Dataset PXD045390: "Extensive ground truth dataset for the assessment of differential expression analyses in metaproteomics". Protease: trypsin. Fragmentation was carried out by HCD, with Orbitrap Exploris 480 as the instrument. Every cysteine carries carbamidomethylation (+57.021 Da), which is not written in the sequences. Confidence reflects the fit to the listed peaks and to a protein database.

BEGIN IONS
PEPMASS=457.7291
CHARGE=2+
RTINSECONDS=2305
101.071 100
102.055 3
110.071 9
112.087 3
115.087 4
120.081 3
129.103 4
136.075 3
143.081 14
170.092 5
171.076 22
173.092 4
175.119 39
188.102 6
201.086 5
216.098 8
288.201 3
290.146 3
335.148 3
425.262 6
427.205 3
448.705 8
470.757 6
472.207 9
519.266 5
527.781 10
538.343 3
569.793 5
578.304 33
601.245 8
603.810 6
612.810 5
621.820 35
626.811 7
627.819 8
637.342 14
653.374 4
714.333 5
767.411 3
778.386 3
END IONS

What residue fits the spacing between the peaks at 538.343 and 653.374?
A residue mass of 115.027, that of aspartate (D), matches the observed gap of 115.031.

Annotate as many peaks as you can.
175.119 → y1+ +R
288.201 → y2+ +L
425.262 → y3+ +H
538.343 → y4+ +I
653.374 → y5+ +D
767.411 → y6+ +N
110.071 → imm(H)
112.087 → imm(R-NH3)

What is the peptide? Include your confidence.
M[Oxidation]NDIHLR (prob. 99%)

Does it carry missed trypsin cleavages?
None.